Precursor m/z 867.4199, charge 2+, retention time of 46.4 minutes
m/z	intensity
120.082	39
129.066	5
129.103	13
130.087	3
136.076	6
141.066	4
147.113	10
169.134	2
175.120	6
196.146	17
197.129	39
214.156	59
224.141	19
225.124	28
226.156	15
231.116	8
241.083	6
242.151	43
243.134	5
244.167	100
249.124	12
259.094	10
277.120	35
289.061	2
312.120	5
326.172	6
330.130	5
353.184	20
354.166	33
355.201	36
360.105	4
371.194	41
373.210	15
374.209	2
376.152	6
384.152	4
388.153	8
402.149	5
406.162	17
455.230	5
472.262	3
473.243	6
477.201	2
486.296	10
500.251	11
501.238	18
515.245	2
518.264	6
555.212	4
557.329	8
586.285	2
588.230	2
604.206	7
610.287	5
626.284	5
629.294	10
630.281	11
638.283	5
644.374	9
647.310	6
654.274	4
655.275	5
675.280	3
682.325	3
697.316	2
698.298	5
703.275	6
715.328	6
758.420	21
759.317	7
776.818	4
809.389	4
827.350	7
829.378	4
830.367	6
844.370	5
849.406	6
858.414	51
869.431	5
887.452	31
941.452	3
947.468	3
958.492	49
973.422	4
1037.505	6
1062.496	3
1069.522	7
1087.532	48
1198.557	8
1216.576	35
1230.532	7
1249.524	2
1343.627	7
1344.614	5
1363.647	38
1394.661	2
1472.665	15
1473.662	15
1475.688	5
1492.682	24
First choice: QLEFEEAENSALEPK
Estimated confidence: 99%
Also possible: none
Elemental formula: C75H116N18O29
Calculated monoisotopic mass: 1732.8156 Da
Precursor error: +5.6 ppm
Matched intensity: 79%
Bond coverage: 11 of 14
From protein: Disintegrin and metalloproteinase domain-containing protein 21 (ADAM21, Q9UKJ8)
Protein's organism: Homo sapiens
Neutral mass: 1732.825 Da
Assigned peaks: {"y1": 147.113, "y2": 244.167, "y3": 373.210, "y4": 486.296, "y5": 557.329, "y8": 887.452, "y9": 958.492, "y10": 1087.532, "y11": 1216.576, "y12": 1363.647, "y12^2+": 682.325, "y13": 1492.682, "b2": 242.151, "b3": 371.194, "b4": 518.264, "b5": 647.310, "y1-H2O": 129.103, "y1-NH3": 130.087, "y2-H2O": 226.156, "y3-H2O": 355.201, "y8-H2O": 869.431, "y9-NH3": 941.452, "y10-H2O": 1069.522, "y11-H2O": 1198.557, "b2-H2O": 224.141, "b2-NH3": 225.124, "b3-H2O": 353.184, "b3-NH3": 354.166, "b4-H2O": 500.251, "b4-NH3": 501.238, "b5-H2O": 629.294, "b5-NH3": 630.281, "b6-NH3": 759.317, "b7-H2O": 829.378, "b7-NH3": 830.367, "b11-H2O": 1230.532, "b12-H2O": 1343.627, "b12-NH3": 1344.614, "b13-H2O": 1472.665, "b13-NH3": 1473.662, "a2": 214.156, "p-H2O^2+": 858.414, "internal EE-H2O": 241.083, "internal LE": 243.134, "internal EF-CO": 249.124, "internal EE": 259.094, "internal EF": 277.120, "internal EEA-H2O": 312.120, "internal EEA": 330.130, "internal EFE-H2O": 388.153, "internal EFE": 406.162, "internal FEEA": 477.201, "F immonium": 120.082}

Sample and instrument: Taxonomy: Homo sapiens. Which fragmentation method? HCD.